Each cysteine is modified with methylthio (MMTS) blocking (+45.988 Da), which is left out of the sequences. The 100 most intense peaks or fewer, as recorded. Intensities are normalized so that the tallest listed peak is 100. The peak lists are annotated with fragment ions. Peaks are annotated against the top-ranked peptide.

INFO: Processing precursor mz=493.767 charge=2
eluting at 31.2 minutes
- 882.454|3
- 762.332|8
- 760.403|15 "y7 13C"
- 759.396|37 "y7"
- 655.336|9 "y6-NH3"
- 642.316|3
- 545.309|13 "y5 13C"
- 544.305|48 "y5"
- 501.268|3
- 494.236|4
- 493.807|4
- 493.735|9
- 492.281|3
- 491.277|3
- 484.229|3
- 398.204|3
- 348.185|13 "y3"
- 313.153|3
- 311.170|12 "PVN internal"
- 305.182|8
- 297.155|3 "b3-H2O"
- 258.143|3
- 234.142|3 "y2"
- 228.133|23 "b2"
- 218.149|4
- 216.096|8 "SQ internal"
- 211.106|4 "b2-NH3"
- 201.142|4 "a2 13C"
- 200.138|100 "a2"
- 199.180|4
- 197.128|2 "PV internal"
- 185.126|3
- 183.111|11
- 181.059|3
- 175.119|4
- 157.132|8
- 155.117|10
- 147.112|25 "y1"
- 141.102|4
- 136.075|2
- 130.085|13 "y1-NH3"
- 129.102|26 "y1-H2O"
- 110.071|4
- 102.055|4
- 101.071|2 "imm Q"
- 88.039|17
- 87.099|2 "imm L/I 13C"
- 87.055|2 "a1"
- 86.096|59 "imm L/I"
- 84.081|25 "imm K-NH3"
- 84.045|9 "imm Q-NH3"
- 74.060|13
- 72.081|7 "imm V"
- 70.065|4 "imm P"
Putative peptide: NISQPVNSK
Posterior probability: 0.99
PTMs: none | Elemental formula: C41H71N13O15 | Calculated monoisotopic mass: 985.5193 Da | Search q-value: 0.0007 | Protein: Probable serine/threonine-protein kinase HSL1 (HSL1, P34244) | Organism: Saccharomyces cerevisiae | Precursor neutral mass: 985.519 Da

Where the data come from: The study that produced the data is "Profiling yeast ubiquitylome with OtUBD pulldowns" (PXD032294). In terms of species, the sample is from Saccharomyces cerevisiae. Sample conditions: material: whole cell lysate, affinity pulldown eluate; medium: YPD; time: mid-exponential phase. Peptides were produced with trypsin as the protease. MS used: Q Exactive.